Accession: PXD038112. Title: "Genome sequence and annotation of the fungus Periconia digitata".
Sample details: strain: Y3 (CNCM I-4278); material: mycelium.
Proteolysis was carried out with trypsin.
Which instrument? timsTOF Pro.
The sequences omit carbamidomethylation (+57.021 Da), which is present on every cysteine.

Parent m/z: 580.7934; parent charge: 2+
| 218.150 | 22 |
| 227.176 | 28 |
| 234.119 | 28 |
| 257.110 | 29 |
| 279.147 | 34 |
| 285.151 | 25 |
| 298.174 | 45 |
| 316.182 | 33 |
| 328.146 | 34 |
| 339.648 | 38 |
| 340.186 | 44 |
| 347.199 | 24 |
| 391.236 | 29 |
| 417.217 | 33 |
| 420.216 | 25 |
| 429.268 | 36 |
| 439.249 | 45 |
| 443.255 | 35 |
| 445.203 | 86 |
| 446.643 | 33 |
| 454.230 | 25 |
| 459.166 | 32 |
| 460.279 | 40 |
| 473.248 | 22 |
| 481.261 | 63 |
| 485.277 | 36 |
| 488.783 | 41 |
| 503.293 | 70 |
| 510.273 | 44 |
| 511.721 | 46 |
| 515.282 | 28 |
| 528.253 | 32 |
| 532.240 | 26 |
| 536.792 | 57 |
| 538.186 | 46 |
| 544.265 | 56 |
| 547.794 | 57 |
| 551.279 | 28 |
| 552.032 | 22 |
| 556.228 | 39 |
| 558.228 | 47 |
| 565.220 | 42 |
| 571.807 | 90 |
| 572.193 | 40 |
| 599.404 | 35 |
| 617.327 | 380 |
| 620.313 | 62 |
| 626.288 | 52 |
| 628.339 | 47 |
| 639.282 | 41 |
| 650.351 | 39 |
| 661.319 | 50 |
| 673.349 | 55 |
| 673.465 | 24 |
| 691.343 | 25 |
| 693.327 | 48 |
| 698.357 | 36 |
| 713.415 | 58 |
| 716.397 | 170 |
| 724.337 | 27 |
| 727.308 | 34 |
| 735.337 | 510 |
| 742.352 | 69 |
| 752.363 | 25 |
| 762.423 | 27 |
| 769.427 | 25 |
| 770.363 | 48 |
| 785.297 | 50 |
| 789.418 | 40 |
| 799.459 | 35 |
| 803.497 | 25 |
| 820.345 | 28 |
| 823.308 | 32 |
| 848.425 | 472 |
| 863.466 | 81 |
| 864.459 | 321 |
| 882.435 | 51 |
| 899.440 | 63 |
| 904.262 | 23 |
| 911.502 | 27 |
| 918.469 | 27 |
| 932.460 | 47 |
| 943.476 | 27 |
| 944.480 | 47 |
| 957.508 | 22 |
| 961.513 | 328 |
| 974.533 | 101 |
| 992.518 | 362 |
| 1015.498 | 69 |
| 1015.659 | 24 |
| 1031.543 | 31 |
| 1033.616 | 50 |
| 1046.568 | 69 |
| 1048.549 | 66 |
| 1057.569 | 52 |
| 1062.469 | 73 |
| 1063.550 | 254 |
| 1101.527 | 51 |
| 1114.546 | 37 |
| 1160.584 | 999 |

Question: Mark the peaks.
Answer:
internal PEL: 340.19
y3: 391.24
b4: 445.20
parent-H2O++: 571.81
y5: 617.33
y6: 716.40
b7-H2O: 752.36
b7: 770.36
y7: 863.47
y8: 992.52
y9: 1063.55

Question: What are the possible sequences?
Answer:
1) PAEFVPELMK (confidence 0.90)

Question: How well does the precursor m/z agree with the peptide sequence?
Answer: From the calculated m/z, 580.8046, an error of -19.4 ppm follows.

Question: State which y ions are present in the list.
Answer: y3, y5, y6, y7, y8 and y9.